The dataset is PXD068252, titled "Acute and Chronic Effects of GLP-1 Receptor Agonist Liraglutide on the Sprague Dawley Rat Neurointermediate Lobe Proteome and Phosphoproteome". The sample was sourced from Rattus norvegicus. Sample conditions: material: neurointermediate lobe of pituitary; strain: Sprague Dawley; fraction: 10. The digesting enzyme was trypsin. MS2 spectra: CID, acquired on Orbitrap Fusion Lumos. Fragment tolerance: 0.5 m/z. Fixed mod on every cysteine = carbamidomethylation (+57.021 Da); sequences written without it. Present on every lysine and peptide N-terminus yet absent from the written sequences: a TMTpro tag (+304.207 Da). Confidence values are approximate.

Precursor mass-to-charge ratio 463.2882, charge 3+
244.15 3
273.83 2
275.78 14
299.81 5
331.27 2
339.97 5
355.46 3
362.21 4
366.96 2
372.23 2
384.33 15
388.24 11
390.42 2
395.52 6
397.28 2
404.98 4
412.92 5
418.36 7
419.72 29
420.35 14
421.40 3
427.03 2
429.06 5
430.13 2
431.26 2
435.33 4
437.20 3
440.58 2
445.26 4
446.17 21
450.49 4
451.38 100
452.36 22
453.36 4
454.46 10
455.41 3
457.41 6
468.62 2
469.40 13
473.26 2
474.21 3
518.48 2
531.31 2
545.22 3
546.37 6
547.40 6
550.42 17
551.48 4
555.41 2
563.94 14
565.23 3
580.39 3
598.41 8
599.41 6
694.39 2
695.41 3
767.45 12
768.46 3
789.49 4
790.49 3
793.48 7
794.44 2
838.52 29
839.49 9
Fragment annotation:
451.38: y1 +K
550.42: y2 +V
275.78: y2(2+)
339.97: y4(2+) +GA
418.36: b1 +I
767.45: b4 +EYG
384.33: b4(2+)
838.52: b5 +A
419.72: b5(2+)
469.40: b6(2+) +V
452.36: y1 M+1
551.48: y2 M+1
768.46: b4 M+1
839.49: b5 M+1
First choice: IEYGAVK, 99%
Molecular formula: C52[13C]14H108N10[15N]4O17; Calculated mass: 1386.8368 Da; Backbone bonds with an ion: 5 of 6; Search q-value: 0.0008; Species: Rattus norvegicus; Observed mass: 1386.843 Da; Stretches of unproven order: E2-Y3